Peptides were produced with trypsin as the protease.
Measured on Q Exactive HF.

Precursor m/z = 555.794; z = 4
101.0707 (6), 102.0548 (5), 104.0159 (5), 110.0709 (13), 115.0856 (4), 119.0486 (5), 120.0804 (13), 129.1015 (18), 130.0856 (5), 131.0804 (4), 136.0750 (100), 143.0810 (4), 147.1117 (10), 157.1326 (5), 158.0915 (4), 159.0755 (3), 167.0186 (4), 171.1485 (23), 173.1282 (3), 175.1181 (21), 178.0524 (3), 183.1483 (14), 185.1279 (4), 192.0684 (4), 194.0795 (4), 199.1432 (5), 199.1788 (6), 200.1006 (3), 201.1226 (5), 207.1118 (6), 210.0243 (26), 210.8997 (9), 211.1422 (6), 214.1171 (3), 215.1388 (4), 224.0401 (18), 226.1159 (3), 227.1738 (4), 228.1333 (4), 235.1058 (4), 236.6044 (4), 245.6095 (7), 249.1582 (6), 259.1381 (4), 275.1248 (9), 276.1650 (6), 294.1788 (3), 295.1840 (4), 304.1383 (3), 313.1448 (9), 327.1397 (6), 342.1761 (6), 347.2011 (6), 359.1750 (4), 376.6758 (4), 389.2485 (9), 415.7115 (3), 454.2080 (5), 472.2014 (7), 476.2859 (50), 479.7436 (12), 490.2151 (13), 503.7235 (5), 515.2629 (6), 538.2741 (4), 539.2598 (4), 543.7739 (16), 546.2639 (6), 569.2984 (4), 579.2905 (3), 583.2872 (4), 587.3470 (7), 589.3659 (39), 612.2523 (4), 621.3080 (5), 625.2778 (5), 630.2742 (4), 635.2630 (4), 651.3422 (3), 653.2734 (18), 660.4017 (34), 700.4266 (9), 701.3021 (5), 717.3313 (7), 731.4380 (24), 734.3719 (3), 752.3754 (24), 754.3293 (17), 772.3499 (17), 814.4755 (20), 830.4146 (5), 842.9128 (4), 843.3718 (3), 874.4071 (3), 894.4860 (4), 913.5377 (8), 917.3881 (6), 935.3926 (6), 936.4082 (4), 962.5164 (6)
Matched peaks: immonium Q (101.0707) | immonium E (102.0548) | immonium H (110.0709) | immonium Y (136.0750) | y1-NH3 (158.0915) | y1 (175.1181) | int. AGA (200.1006) | y3 (347.2011) | b7++ (359.1750) | b8++ (415.7115) | b9++ (479.7436) | b10++ (515.2629) | b11++ (543.7739) | b12++ (579.2905) | b13-NH3++ (621.3080) | b7 (717.3313) | y6-H2O (734.3719) | y6 (752.3754) | b8 (830.4146) | y8 (962.5164)
First choice: SNHHGALIQAGATPIYLETAR (good, 90%)
Mods: none; Chemical formula: C97H154N30O30; Calculated monoisotopic mass: 2219.1447 Da; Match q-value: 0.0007; Observed mass: 2219.147 Da; Order taken from the database: S1-L7, P14-I15, Y16-E18, T19-A20
Apparently also in the isolation window: EENKEAAYAALSLTR (3+), giving y2 (276.1650) | y3 (389.2485) | y5 (589.3659) | y6 (660.4017) | b6 (701.3021) | y7 (731.4380)